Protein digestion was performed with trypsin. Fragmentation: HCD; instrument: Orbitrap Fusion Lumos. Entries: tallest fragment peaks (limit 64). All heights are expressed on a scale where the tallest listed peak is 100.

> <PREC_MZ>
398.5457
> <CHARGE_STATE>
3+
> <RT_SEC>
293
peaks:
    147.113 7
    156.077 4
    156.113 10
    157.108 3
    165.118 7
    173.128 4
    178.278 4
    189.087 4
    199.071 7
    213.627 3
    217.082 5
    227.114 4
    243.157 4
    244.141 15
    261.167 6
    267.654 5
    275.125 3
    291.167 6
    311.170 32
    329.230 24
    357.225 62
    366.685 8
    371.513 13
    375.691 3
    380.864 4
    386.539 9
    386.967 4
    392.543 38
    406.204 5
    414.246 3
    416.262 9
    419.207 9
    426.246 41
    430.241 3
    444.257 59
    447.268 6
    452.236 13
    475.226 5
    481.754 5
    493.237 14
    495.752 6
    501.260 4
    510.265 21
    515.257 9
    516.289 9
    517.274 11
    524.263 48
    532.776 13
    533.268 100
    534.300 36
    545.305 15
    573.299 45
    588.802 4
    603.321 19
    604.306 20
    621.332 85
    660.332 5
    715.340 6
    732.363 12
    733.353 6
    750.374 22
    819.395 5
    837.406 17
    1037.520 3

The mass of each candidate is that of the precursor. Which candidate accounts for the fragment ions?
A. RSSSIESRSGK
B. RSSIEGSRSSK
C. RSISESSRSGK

C (RSISESSRSGK).

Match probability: 0.99
What each peak is: 147.113 -> y1, 189.087 -> int. SE-28, 199.071 -> int. SE-18, 213.627 -> b4-18(2+), 217.082 -> int. SE, 227.114 -> b2-17, 244.141 -> b2, 267.654 -> y5(2+), 291.167 -> y3, 311.170 -> y6(2+), 329.230 -> a3, 357.225 -> b3, 366.685 -> y7-18(2+), 375.691 -> y7(2+), 392.543 -> prec-18(3+), 416.262 -> a4, 419.207 -> y8(2+), 426.246 -> b4-18, 430.241 -> y4-17, 444.257 -> b4, 447.268 -> y4, 452.236 -> b8(2+), 495.752 -> b9(2+), 510.265 -> y10-18(2+), 515.257 -> b10-18(2+), 516.289 -> y5-18, 517.274 -> y5-17, 524.263 -> b10(2+), 534.300 -> y5, 545.305 -> a5, 573.299 -> b5, 603.321 -> y6-18, 604.306 -> y6-17, 621.332 -> y6, 660.332 -> b6, 732.363 -> y7-18, 733.353 -> y7-17, 750.374 -> y7, 819.395 -> y8-18, 837.406 -> y8, 1037.520 -> y10